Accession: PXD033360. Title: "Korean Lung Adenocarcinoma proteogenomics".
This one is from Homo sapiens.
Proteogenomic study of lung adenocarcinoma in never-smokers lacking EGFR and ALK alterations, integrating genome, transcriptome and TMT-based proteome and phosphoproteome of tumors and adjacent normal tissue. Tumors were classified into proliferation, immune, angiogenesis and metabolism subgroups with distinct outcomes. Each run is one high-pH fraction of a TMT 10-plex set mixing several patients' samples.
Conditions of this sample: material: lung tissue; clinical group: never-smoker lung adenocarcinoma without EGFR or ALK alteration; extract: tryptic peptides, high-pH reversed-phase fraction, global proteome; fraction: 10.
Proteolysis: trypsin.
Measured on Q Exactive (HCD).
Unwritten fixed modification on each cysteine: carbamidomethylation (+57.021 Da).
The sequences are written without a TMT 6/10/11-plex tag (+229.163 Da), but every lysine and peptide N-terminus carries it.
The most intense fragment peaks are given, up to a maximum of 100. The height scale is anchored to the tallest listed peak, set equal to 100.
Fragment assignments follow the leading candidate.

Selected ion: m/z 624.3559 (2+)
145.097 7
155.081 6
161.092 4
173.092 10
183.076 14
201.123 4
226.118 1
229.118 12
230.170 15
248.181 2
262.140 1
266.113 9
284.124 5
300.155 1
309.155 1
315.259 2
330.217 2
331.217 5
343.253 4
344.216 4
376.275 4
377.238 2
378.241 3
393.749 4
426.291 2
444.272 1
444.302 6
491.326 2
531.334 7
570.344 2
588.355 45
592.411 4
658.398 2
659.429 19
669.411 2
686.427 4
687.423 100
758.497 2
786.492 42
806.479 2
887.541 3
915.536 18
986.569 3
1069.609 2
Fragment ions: 161.092 (y2 +AA) | 262.140 (y3 +T) | 331.217 (b1 +T) | 444.302 (b2 +L) | 531.334 (b3 +S) | 588.355 (b4 +G) | 687.423 (b5 +V) | 786.492 (b6 +V) | 915.536 (b7 +E) | 986.569 (b8 +A) | 426.291 (b2-H2O) | 570.344 (b4-H2O) | 669.411 (b5-H2O) | 1069.609 (b9-H2O) | 659.429 (a5) | 758.497 (a6) | 887.541 (a7) | 145.097 (int AT-CO) | 155.081 (int AT-H2O) | 173.092 (int AT) | 201.123 (int LS) | 229.118 (int VE) | 300.155 (int VEA) | 230.170 (whole tag)
Candidates:
1. TLSGVVEATAA [99%]
PTMs: only the fixed ones | Theoretical neutral mass: 1246.6972 Da | Precursor mass error: +0.1 ppm | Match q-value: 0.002 | Protein: Mucin-5AC (MUC5AC, P98088) | Protein's organism: Homo sapiens | Specificity: one end was not made by the enzyme | Order not shown by the fragments: none